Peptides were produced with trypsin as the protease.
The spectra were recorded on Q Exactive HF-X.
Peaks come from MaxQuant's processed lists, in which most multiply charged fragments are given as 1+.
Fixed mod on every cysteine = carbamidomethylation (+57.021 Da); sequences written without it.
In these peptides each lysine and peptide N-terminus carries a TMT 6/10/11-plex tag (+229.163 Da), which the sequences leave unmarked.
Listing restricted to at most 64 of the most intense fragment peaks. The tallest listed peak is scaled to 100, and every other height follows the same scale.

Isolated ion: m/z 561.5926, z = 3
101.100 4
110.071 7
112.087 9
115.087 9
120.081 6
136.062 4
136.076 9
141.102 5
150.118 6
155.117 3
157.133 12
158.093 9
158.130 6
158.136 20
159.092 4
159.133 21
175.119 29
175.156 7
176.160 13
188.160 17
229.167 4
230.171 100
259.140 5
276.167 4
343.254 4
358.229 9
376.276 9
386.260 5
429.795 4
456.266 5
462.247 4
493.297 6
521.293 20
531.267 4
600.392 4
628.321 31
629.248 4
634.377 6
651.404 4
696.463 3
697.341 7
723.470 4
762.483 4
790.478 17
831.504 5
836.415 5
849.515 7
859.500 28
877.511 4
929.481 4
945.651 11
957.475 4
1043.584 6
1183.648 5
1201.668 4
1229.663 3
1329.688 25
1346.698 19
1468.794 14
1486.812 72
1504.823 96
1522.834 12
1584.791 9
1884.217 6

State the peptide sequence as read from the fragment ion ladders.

Precursor neutral mass is 1681.756 Da (m/z 561.5926, charge state 3+).

y series, C-terminal residue first, counted from water plus a proton (19.018):
y1 175.119: +156.101 = R
y2 276.167: +101.048 = T
y3 462.247: +186.080 = W
y4 629.248: +167.001 = S(+79.97)
Whole peptide (MH+) minus the last y ion: 1053.52 = a gap, not read here

Start at 1.007 (a proton) and follow the b series from the N-terminus:
b(n) 358.229: +357.222 = possibly Q, or A + G, after taking off the terminal +229.16 (order not shown)
b(n) 521.293: +163.064 = Y
b(n) 634.377: +113.084 = L/I
b(n) 790.478: +156.101 = R
b(n) 957.475: +166.997 = S(+79.97)

Across the two ladders, b 957.475 to the complement of y 629.248: 97.05 = P

Combined: [357.222]YLRS(ph)PS(ph)WTR. These steps give only the mass of each gap. Mass does not tell L from I, so L stands for either.

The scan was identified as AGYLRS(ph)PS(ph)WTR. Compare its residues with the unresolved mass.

357.222 = (tmt)-AG (calculated 357.222)
The whole peptide comes to 1681.758 Da, against 1681.756 measured.

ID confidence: very strong, 99%
Peak assignments: 230.171 -> tag ion, 628.321 -> y5-H3PO4, 175.119 -> y1, 859.500 -> b6-H3PO4, 521.293 -> b3, 790.478 -> b5, 358.229 -> b2, 112.087 -> immonium R-NH3, 136.076 -> immonium Y, 158.093 -> y1-NH3, 634.377 -> b4, 493.297 -> a3, 259.140 -> y2-NH3, 929.481 -> a6, 629.248 -> y4, 276.167 -> y2, 531.267 -> y4-H3PO4, 957.475 -> b6, 462.247 -> y3, 159.092 -> immonium W, 762.483 -> a5